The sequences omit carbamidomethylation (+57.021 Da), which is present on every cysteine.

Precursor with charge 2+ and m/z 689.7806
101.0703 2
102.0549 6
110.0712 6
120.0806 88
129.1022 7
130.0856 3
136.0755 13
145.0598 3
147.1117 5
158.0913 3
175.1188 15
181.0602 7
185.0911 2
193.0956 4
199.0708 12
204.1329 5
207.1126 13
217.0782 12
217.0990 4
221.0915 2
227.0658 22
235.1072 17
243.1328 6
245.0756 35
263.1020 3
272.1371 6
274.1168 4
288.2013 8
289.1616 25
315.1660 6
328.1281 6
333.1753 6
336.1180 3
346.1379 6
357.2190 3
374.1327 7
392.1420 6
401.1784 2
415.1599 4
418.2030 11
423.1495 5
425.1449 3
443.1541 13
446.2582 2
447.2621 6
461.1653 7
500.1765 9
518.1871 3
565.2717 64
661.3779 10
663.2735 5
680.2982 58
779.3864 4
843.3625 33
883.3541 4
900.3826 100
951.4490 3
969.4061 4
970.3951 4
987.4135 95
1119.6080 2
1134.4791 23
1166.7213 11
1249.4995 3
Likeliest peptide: EDFSGYDFENR (very high, 99%)
Elemental formula: C60H79N15O23 | Monoisotopic mass: 1377.5473 Da | Error: -0.5 ppm | Measured neutral mass: 1377.547 Da | Stretches of unproven order: none
Assigned peaks: {"175.12": "y1", "289.16": "y2", "418.20": "y3", "565.27": "y4", "680.30": "y5", "843.36": "y6", "900.38": "y7", "987.41": "y8", "1134.48": "y9", "1249.50": "y10", "245.08": "b2", "392.14": "b3", "158.09": "y1-NH3", "272.14": "y2-NH3", "401.18": "y3-NH3", "663.27": "y5-NH3", "883.35": "y7-NH3", "969.41": "y8-H2O", "970.40": "y8-NH3", "227.07": "b2-H2O", "374.13": "b3-H2O", "461.17": "b4-H2O", "518.19": "b5-H2O", "102.05": "a1", "217.08": "a2", "145.06": "internal-SG", "193.10": "internal-GY-CO", "207.11": "internal-FS-CO", "221.09": "internal-GY", "235.11": "internal-FS", "263.10": "internal-DF", "336.12": "internal-GYD", "423.15": "internal-SGYD", "120.08": "F immonium", "136.08": "Y immonium"}

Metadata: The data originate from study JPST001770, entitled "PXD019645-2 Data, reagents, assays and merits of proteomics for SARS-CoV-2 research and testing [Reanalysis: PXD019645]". Proteins were cut into peptides with trypsin. What were the spectra measured on? Orbitrap Fusion Lumos.